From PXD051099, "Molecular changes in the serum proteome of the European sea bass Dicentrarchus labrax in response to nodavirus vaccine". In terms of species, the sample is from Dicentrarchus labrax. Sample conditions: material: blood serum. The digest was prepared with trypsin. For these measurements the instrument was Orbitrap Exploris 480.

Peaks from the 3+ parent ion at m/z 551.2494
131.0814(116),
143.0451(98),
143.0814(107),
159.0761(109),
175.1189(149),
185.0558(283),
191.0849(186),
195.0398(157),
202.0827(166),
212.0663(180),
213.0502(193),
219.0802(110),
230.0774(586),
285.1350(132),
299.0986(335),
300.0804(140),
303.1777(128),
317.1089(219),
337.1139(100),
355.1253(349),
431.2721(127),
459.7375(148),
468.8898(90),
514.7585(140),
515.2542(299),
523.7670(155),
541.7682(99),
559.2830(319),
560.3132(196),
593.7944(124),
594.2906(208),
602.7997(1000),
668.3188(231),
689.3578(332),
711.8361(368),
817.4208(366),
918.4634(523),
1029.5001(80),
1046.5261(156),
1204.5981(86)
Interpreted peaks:
131.08: int(SA-CO)
159.08: int(SA)
175.12: y1
191.08: int(SM-CO)
202.08: a2
212.07: b2-H2O
213.05: b2-NH3
219.08: int(SM)
230.08: b2
299.10: b3-H2O
300.08: b3-NH3
303.18: y2
317.11: b3
431.27: y3
459.74: y7++
514.76: y8-H2O++
515.25: y8-NH3++
523.77: y8++
559.28: y9++
560.31: y4
593.79: y10-H2O++
594.29: y10-NH3++
602.80: y10++
668.32: y11++
689.36: y5
711.84: y12++
817.42: y6
918.46: y7
1029.50: y8-NH3
1046.53: y8
1204.60: y10
Top candidate: DNSMSAQTQEEKQR
How sure: 0.99
Intensity explained: 84% | Bonds covered: 12 of 13 | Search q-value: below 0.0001 | Observed mass: 1650.726 Da | Order taken from the database: D1-N2